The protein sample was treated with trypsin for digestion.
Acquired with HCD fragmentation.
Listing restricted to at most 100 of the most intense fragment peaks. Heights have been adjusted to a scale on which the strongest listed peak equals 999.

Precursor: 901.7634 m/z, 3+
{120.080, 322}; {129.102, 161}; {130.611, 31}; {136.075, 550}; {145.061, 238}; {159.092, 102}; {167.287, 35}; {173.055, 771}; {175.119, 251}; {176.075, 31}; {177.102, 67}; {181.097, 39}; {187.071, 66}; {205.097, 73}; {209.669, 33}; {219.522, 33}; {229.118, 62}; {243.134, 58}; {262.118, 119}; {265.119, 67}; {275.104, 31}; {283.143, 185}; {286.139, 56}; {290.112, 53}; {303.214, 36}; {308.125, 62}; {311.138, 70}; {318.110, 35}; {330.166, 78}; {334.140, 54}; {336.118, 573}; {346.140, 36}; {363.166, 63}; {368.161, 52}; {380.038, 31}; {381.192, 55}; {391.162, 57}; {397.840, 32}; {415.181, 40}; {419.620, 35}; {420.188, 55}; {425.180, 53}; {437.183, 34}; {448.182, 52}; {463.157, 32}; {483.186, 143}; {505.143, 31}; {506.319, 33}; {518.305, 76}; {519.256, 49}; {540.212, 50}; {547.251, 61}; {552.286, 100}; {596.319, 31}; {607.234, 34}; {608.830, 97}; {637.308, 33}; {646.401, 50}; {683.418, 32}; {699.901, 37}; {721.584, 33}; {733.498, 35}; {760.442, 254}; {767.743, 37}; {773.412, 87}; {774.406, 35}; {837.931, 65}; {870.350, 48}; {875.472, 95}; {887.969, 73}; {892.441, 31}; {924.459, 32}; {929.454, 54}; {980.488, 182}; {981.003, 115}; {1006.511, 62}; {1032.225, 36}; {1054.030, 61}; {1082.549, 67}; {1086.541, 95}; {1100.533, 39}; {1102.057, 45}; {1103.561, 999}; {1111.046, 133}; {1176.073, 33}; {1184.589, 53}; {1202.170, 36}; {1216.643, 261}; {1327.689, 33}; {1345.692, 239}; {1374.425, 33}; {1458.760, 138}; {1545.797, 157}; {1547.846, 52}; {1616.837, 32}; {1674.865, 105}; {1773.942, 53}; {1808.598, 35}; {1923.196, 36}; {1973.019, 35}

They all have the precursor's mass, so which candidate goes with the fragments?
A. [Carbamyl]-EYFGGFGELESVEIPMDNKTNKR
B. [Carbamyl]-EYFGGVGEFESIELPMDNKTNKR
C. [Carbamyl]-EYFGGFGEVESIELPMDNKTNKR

Candidate C.

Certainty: 99%
Peak annotations: 120.080 = imm(F); 136.075 = imm(Y); 145.061 = a1; 173.055 = b1; 175.119 = y1; 177.102 = int FG-CO; 187.071 = int GE; 205.097 = int FG; 229.118 = int EV; 243.134 = int IE; 262.118 = int FGG; 283.143 = int YF-CO; 286.139 = int GEV; 303.214 = y2; 308.125 = a2; 311.138 = int YF; 318.110 = b2-H2O; 330.166 = int ESI; 334.140 = int FGE; 336.118 = b2; 368.161 = int YFG; 391.162 = int GFGE; 415.181 = int GEVE; 425.180 = int YFGG; 483.186 = b3; 518.305 = y4; 540.212 = b4; 552.286 = y9++; 608.830 = y10++; 646.401 = y5; 760.442 = y6; 773.412 = y13++; 837.931 = y14++; 875.472 = y7; 980.488 = y17++; 1006.511 = y8; 1054.030 = y18++; 1082.549 = y19++; 1086.541 = y9-NH3; 1102.057 = y20-H2O++; 1103.561 = y9; 1111.046 = y20++; 1176.073 = y21-NH3++; 1184.589 = y21++; 1216.643 = y10; 1327.689 = y11-H2O; 1345.692 = y11; 1458.760 = y12; 1545.797 = y13; 1674.865 = y14; 1773.942 = y15